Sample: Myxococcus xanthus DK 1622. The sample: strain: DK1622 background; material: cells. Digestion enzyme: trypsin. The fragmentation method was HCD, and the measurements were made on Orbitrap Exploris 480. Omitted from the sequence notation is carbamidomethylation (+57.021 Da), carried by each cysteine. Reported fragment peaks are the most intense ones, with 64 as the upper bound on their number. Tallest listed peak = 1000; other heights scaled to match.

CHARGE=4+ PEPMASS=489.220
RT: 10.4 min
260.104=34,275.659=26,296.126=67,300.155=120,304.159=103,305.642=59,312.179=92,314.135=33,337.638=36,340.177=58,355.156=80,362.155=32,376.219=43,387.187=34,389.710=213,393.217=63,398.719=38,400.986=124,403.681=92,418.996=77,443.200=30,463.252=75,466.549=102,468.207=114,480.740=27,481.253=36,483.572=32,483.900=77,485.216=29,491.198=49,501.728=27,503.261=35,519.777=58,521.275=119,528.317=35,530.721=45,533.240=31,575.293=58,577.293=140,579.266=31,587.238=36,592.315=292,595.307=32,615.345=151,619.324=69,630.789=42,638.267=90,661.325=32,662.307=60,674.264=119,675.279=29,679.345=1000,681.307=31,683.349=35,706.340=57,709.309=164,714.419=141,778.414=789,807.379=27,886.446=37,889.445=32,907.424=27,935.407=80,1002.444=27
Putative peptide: SHHEFAPEPDTENSGATK
Confidence in the match: 0.99
Mods: none | Molecular formula: C82H120N24O32 | Share of listed intensity explained: 19% | Cleavages seen: 11 of 17 | Protein: Nucleotidyltransferase family protein (MXAN_1047, Q1DDG5) | Cleavage: one end was not made by the enzyme
What each peak is: 355.156 -> b(6)++; 362.155 -> b(3); 376.219 -> y(4); 403.681 -> b(7)++; 463.252 -> y(5); 468.207 -> b(8)++; 491.198 -> b(4); 501.728 -> y(10)-NH3++; 577.293 -> y(6); 638.267 -> b(5); 681.307 -> a(6); 706.340 -> y(7); 709.309 -> b(6); 807.379 -> y(8); 935.407 -> b(8); 1002.444 -> y(10)-NH3